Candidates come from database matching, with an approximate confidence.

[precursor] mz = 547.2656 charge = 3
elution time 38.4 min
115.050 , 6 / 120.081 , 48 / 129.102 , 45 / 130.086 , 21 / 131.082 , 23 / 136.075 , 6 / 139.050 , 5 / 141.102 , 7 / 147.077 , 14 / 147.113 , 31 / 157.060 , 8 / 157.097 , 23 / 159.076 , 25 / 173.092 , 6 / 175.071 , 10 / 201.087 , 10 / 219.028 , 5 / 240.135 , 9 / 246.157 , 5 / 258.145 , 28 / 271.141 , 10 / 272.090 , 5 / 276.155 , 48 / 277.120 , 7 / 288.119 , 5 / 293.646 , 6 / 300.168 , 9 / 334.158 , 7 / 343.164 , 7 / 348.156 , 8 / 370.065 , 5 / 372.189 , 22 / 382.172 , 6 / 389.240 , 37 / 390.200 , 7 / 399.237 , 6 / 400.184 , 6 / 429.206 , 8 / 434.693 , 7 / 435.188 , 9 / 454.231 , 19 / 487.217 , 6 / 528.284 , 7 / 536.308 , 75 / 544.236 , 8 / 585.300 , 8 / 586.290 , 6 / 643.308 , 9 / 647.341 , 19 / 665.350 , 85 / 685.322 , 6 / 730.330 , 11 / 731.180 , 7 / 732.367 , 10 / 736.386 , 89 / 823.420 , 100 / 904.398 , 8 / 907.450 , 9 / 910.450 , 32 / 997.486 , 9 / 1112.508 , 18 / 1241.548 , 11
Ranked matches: {"VGK(+114.04)EDSSSAEFLEK": "99%"}
Modified residues: a diglycine remnant of ubiquitin on K3; Molecular formula: C69H110N18O28; Monoisotopic mass: 1638.7737 Da; Mass error: +0.8 ppm; From protein: Sorting nexin-1 (Snx1, Q9WV80); Residues: 224-237; Precursor neutral mass: 1638.775 Da; Stretches of unproven order: V1-G2
Assignments: 120.081 Imm-F; 129.102 a2; 130.086 y1-NH3; 131.082 int SA-CO; 147.077 int SS-CO; 147.113 y1; 157.060 int SS-H2O; 157.097 b2; 159.076 int SA; 173.092 int AE-CO; 175.071 int SS; 201.087 int AE; 258.145 y2-H2O; 276.155 y2; 277.120 int EF; 288.119 int SAE; 300.168 int GK(+114.04); 348.156 int AEF; 372.189 int K(+114.04)E; 389.240 y3; 390.200 int EFL; 399.237 b3; 400.184 b7-H2O^2; 429.206 int GK(+114.04)E; 435.188 int SAEF; 487.217 int K(+114.04)ED; 528.284 b4; 536.308 y4; 544.236 b10-NH3^2; 643.308 b5; 647.341 y5-H2O; 665.350 y5; 730.330 b6; 736.386 y6; 823.420 y7; 904.398 b8; 910.450 y8; 997.486 y9; 1112.508 y10; 1241.548 y11

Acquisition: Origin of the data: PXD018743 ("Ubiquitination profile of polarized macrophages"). The origin of the sample is Mus musculus. Recorded for this sample: material: macrophages; treatment: vehicle (PBS); extract: K-ε-GG ubiquitin remnant peptide enrichment. The sample was digested using trypsin. Note that the data were acquired on Q Exactive with HCD fragmentation.